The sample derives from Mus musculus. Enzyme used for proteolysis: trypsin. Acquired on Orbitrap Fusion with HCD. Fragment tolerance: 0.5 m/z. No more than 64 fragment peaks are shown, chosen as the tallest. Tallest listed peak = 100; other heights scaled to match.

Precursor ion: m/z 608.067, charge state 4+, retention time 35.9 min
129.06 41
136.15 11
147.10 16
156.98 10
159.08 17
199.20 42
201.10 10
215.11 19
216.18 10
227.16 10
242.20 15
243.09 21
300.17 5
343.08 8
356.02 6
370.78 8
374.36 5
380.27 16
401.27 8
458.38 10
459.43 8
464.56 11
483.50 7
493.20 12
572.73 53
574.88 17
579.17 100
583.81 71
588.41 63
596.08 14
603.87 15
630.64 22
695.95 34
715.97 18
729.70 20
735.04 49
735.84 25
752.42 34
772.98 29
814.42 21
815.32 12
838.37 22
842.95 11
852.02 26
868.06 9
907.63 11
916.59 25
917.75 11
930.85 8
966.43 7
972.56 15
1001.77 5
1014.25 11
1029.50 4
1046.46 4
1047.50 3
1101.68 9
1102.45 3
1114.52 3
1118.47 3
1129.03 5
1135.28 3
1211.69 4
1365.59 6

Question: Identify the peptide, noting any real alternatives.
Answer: LLGWKETGEGFTGSKPSSHSPVK
P(correct): 99%
Runners-up: none close

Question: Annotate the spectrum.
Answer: [(735.04, "y(21)^3+"), (199.20, "a(2)"), (129.06, "y(1)-H2O"), (772.98, "y(15)^2+ or y(22)^3+"), (852.02, "y(17)^2+"), (916.59, "y(18)^2+"), (838.37, "y(8)"), (159.08, "W immonium"), (147.10, "y(1)"), (603.87, "p-H2O^4+"), (842.95, "y(17)-H2O^2+"), (907.63, "y(18)-H2O^2+"), (227.16, "b(2)"), (343.08, "y(3)"), (966.43, "y(9)"), (1211.69, "y(12)")]

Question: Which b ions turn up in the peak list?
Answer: b2.

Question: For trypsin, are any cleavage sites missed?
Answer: Uncut after K5; total 1.